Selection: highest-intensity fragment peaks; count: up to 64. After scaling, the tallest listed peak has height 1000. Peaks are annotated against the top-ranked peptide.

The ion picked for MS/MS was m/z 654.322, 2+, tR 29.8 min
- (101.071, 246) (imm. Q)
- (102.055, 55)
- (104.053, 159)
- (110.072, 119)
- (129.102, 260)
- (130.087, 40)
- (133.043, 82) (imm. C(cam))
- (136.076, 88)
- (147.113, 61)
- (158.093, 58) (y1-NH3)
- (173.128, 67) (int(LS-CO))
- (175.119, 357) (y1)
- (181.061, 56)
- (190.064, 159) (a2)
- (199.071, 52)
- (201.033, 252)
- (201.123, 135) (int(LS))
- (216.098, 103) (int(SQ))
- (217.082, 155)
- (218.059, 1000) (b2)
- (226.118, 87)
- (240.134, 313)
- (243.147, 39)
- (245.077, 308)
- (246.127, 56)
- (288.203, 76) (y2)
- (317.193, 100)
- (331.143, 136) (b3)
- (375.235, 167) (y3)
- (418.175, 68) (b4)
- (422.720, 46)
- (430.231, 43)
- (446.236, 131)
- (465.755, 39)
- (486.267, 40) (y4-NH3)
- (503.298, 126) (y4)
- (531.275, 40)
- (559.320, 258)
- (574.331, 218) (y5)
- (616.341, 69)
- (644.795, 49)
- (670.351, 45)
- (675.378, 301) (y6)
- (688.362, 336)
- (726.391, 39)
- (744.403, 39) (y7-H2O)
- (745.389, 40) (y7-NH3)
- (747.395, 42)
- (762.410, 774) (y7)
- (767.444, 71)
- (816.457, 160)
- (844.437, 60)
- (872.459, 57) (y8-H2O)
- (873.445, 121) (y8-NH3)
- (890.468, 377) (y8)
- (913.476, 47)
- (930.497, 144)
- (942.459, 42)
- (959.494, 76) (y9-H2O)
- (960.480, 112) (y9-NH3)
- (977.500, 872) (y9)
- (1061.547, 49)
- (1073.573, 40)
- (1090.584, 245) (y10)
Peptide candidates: {"GC(cam)LSQSTAQSLR": "99%"}
PTMs: carbamidomethylation on C2 | Bonds covered: 10 of 11 | Observed mass: 1306.629 Da

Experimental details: The sample analysed here came from Ovis aries. Label-free shotgun proteomics of sperm from tropically adapted hair rams classified as high or low semen freezability based on the loss of post-thaw motility. Each ram contributed two pooled sperm samples, from odd- and even-numbered collection days, each run in technical duplicate. The aim was to find proteins linked to sperm cryotolerance. Conditions of this sample: strain: hair sheep. The peptides result from digestion with trypsin. Data acquired on Q Exactive Plus.